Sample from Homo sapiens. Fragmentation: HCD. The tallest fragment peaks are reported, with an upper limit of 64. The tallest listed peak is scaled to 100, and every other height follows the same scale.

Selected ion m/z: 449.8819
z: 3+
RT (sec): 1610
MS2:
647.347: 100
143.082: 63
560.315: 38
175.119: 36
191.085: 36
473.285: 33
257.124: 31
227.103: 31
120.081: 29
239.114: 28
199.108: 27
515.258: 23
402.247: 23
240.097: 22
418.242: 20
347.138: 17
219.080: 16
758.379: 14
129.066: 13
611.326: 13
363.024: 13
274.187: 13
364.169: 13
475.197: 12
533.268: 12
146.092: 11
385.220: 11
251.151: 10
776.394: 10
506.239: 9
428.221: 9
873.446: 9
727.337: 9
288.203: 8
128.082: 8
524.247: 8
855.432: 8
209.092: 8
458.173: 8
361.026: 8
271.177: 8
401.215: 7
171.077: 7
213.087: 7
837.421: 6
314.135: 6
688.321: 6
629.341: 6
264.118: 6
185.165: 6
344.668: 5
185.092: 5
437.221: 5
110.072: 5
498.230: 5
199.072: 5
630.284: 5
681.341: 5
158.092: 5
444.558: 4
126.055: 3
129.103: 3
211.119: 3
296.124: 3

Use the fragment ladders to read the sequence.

Charge 3+ and m/z 449.8819 put the neutral mass of the precursor at 1346.624 Da.

Stepping through the y ions from the C-terminus, beginning from water plus a proton (19.018):
y1 175.119: +156.101 = R
y2 288.203: +113.084 = L/I
y3 402.247: +114.044 = N
y4 473.285: +71.038 = A
y5 560.315: +87.030 = S
y6 647.347: +87.032 = S
y7 776.394: +129.047 = E
y8 873.446: +97.052 = P
MH+ - last y ion: 474.19 = an unread stretch

Starting from a proton (1.007), the b series reads from the N-terminus:
b2 219.080: +218.073 = a mass that would fit A + M(+15.99), or M + S
b3 347.138: +128.058 = Q
b4 475.197: +128.059 = Q

What the steps support is [gap 218.073]QQPESSANLR; they leave the rest open. L stands for leucine or isoleucine, which have the same mass.

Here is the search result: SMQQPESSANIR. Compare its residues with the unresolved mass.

- SM: calculated 218.073, observed 218.073
The whole peptide comes to 1346.625 Da, against 1346.624 measured.

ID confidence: 99%
Labelled peaks: 158.092 [y1-17], 175.119 [y1], 191.085 [a2], 199.108 [int. PE-28], 209.092 [int. PE-18], 219.080 [b2], 227.103 [int. PE], 257.124 [int. QQ], 271.177 [y2-17], 288.203 [y2], 296.124 [int. PES-18], 314.135 [int. PES], 347.138 [b3], 385.220 [y3-17], 402.247 [y3], 428.221 [y8-18^2], 437.221 [y8^2], 458.173 [b4-17], 473.285 [y4], 475.197 [b4], 560.315 [y5], 629.341 [y6-18], 647.347 [y6], 758.379 [y7-18], 776.394 [y7], 855.432 [y8-18], 873.446 [y8]